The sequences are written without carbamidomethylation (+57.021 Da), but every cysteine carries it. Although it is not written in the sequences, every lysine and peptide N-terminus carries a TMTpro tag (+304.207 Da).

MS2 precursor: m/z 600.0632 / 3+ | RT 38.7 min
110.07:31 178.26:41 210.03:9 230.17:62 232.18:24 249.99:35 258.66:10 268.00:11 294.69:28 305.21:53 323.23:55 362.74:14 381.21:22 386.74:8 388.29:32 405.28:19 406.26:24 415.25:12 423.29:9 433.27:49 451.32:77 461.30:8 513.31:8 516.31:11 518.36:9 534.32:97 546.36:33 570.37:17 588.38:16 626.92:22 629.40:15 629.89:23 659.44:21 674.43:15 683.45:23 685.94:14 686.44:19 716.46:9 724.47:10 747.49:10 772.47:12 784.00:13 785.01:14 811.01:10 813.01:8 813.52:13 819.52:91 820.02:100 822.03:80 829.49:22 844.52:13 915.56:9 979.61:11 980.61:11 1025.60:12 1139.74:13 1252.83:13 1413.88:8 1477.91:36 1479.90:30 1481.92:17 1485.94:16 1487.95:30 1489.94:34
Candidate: QILGQAKK - high, 99%
Modified residues: only the fixed ones | Molecular formula: C63[13C]21H147N15[15N]6O20 | Monoisotopic mass: 1797.1658 Da | Bond coverage: 7 of 7 | Protein's organism: Mus musculus | Observed mass: 1797.168 Da | Order not shown by the fragments: none
Ion assignments:
y1 451.32
y5 1139.74
y5^2+ 570.37
y6 1252.83
y6^2+ 626.92
y7^2+ 683.45
b1 433.27
b2 546.36
b3 659.44
b4 716.46
b5 844.52
b6 915.56
b7^2+ 674.43
a1 405.28
a2 518.36
cleaved tag 305.21

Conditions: Sample species: Mus musculus. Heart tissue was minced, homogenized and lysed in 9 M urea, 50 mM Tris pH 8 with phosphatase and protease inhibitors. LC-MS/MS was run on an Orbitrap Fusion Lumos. The digesting enzyme was trypsin. How were the spectra acquired? On Orbitrap Fusion Lumos, using HCD.